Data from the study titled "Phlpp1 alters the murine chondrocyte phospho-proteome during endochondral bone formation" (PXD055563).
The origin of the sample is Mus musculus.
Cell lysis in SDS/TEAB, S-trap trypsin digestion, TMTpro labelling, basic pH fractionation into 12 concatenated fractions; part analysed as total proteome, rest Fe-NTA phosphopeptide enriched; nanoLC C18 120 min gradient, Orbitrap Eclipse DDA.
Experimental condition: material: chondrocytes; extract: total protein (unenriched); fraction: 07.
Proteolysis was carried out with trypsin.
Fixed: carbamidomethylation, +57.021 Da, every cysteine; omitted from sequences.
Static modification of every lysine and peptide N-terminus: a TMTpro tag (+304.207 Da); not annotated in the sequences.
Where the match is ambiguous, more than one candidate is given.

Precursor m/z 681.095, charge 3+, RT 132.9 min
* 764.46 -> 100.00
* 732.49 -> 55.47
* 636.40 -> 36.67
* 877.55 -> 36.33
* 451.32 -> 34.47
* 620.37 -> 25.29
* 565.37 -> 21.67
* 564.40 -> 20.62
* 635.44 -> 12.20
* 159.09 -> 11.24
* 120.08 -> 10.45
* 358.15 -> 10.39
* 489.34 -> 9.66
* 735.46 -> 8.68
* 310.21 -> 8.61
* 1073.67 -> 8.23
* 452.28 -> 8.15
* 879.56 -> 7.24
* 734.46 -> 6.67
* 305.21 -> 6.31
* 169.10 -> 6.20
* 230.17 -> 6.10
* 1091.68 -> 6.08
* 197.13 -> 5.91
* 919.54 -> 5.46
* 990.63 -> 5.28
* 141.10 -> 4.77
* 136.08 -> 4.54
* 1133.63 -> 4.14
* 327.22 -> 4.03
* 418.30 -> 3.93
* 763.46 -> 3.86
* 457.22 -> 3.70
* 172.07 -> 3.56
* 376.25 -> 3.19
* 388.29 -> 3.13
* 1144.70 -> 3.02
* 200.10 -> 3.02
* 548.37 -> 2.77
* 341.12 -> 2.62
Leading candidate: FLAQILTAFPALK
Reliability: secure
Alternative assignments: none found
PTMs: only the fixed ones; Chemical formula: C87[13C]14H163N17[15N]4O22; Theoretical neutral mass: 2040.2633 Da; Matched intensity: 74%; Bond coverage: 12 of 12; Protein: Gem (Nuclear organelle) associated protein 4 (Gemin4, Q6P6L6); Protein positions: 577-589; Measured neutral mass: 2040.263 Da; Order not shown by the fragments: none
Peak assignments: b4 = 764.46, y4 = 732.49, b3 = 636.40, b5 = 877.55, y1 = 451.32, b2 = 565.37, y2 = 564.40, y3 = 635.44, immonium F = 120.08, b7-H2O = 1073.67, b1 = 452.28, y5 = 879.56, tag ion = 305.21, int PA = 169.10, b7 = 1091.68, b6 = 990.63, int PA-CO = 141.10, b8-H2O = 1144.70, int AQ = 200.10